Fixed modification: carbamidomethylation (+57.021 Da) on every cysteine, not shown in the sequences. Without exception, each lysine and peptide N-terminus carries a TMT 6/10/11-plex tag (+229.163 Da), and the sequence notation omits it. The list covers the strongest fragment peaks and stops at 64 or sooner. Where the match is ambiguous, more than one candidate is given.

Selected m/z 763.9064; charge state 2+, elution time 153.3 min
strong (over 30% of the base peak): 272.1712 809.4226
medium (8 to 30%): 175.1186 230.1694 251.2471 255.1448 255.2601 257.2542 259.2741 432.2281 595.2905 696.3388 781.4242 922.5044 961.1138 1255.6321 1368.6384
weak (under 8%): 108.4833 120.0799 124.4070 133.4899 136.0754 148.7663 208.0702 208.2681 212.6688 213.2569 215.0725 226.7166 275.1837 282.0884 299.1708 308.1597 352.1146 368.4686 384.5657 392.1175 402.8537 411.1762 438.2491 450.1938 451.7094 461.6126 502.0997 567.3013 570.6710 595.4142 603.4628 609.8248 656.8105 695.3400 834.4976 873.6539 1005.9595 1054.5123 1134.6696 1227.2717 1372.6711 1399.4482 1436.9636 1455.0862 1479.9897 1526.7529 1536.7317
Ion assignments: 120.0799 = immonium F; 136.0754 = immonium Y; 175.1186 = y1; 230.1694 = intact tag; 255.1448 = y2-NH3; 272.1712 = y2; 432.2281 = b2; 567.3013 = a3; 595.2905 = b3; 696.3388 = b4; 781.4242 = a5; 809.4226 = b5; 922.5044 = b6; 1255.6321 = b9
Top hit: SDYTLIAFDPR (almost certain)
PTMs: only the fixed ones; Monoisotopic mass: 1525.7979 Da; Matched intensity: 50%; Bonds covered: 7 of 10; Protein's organism: Mytilus galloprovincialis

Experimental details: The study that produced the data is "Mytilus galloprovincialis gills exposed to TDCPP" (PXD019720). Sample source (organism): Mytilus galloprovincialis. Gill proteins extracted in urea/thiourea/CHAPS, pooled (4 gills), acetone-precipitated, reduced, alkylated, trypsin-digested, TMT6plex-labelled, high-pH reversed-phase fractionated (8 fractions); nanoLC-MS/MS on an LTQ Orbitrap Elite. Recorded for this sample: run type: fraction series; material: gills; mixed conditions: control, solvent control (acetone) and TDCPP 10 µg/L at 7 and 28 days; extract: high pH reversed-phase peptide fraction; fraction: fraction 4. Protein digestion was performed with trypsin. Instrument of acquisition: LTQ Orbitrap Elite.